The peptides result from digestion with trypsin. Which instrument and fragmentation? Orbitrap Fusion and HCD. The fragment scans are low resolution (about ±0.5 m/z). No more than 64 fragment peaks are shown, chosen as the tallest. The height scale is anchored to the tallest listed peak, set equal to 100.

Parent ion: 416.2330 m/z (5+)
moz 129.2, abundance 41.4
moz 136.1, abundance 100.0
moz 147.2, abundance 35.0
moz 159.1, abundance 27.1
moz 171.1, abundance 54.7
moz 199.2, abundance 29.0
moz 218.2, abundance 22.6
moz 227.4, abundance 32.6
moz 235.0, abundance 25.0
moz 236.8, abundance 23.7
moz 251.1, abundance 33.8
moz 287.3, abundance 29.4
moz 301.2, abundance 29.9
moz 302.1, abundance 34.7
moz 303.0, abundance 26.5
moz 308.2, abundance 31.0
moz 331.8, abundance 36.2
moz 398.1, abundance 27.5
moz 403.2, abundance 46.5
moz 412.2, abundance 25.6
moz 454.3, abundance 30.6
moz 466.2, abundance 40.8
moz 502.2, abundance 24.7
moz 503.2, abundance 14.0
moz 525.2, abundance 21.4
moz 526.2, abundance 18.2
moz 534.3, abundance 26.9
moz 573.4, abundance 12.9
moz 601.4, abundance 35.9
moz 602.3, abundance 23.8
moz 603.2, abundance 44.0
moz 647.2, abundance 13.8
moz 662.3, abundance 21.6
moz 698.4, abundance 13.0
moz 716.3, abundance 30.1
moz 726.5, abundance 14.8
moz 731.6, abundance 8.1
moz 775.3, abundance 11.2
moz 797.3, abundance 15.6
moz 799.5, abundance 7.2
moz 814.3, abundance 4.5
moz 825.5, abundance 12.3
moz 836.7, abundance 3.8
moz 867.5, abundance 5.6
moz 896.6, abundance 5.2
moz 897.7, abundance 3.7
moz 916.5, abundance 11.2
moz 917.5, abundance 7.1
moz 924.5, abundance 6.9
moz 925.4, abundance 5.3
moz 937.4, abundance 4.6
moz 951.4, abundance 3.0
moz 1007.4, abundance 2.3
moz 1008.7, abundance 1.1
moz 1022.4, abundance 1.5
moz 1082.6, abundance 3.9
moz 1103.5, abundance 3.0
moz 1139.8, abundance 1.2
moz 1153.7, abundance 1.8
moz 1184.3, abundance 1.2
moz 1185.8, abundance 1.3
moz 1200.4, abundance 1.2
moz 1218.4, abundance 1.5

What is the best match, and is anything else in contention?
#1 VVVRFPPEASGYLHIGHAK 0.99

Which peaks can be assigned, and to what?
136.1 (imm Y); 171.1 (a2); 129.2 (y1-H2O); 331.8 (y6++); 601.4 (b5); 147.2 (y1); 454.3 (b4); 301.2 (b5++); 199.2 (b2); 398.1 (b7++); 412.2 (y4); 218.2 (y2); 662.3 (y6); 525.2 (y5); 698.4 (b6); 573.4 (a5); 775.3 (y7); 924.5 (b8); 896.6 (a8); 1153.7 (y11)